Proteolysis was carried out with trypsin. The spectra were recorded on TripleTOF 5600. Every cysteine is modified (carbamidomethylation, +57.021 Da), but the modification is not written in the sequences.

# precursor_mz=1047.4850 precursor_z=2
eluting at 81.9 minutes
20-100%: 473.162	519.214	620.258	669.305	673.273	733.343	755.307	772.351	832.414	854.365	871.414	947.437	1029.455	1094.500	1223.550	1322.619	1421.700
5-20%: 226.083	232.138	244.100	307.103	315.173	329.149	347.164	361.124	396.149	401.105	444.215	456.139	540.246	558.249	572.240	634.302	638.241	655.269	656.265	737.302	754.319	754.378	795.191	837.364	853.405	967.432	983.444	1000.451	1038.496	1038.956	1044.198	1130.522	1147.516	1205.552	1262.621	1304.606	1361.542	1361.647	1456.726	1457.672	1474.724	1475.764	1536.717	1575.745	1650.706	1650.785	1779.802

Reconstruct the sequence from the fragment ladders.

The precursor at m/z 1047.4850, charge 2+, has a neutral mass of 2092.955 Da.

y ions read from the C-terminal end; the starting point is water plus a proton (19.018):
y2 232.138: +213.120 = a gap consistent with G + R, or N + V
y3 347.164: +115.026 = D
y5 519.214: +172.050 = a gap consistent with D + G
y6 620.258: +101.044 = T
y7 733.343: +113.085 = L/I
y8 832.414: +99.071 = V
y9 947.437: +115.023 = D
y10 1094.500: +147.063 = F
y11 1223.550: +129.050 = E
y12 1322.619: +99.069 = V
y13 1421.700: +99.081 = V
y14 1536.717: +115.017 = D
y16 1779.802: +243.085 = a gap consistent with D + Q, or E + N, or G + W
The gap from the last y ion to the whole peptide (MH+) is 314.16, which corresponds to a gap consistent with K + W

Beginning at a proton (1.007), read the b ions from the N-terminus:
b? 444.215: +443.208 = a stretch of undetermined residues
b? 558.249: +114.034 = N
b? 673.273: +115.024 = D
b? 772.351: +99.078 = V
b? 871.414: +99.063 = V
b? 1000.451: +129.037 = E
b? 1147.516: +147.065 = F
b? 1575.745: +428.229 = a stretch of undetermined residues

The complement of y 1779.802 lies 129.05 from b 444.215: E

Putting the steps together: <gap 314.16>ENDVVEFDVLT<gap 172.050>D<gap 213.120>. This is not a full sequence. Each L may be isoleucine.

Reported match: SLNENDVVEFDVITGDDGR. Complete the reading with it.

314.16: SLN, 314.159 by calculation
172.050: GD, 172.048 by calculation
213.120: GR, 213.123 by calculation
The peptide's calculated mass is 2092.955 Da.

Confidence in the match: secure
Peak identities: {"232.138": "y2+", "347.164": "y3+", "519.214": "y5+", "620.258": "y6+", "733.343": "y7+", "832.414": "y8+", "947.437": "y9+", "1094.500": "y10+", "1223.550": "y11+", "1322.619": "y12+", "1421.700": "y13+", "1536.717": "y14+", "1650.785": "y15+", "1779.802": "y16+", "444.215": "b4+", "558.249": "b5+", "673.273": "b6+", "772.351": "b7+", "871.414": "b8+", "1000.451": "b9+", "1147.516": "b10+", "1361.647": "b12+", "1474.724": "b13+", "1575.745": "b14+", "1205.552": "y11-H2O+", "1304.606": "y12-H2O+", "540.246": "b5-H2O+", "655.269": "b6-H2O+", "656.265": "b6-NH3+", "755.307": "b7-NH3+", "853.405": "b8-H2O+", "983.444": "b9-NH3+", "1130.522": "b10-NH3+", "1457.672": "b13-NH3+", "1038.496": "precursor-H2O++", "1038.956": "precursor-NH3++", "473.162": "internal NEND"}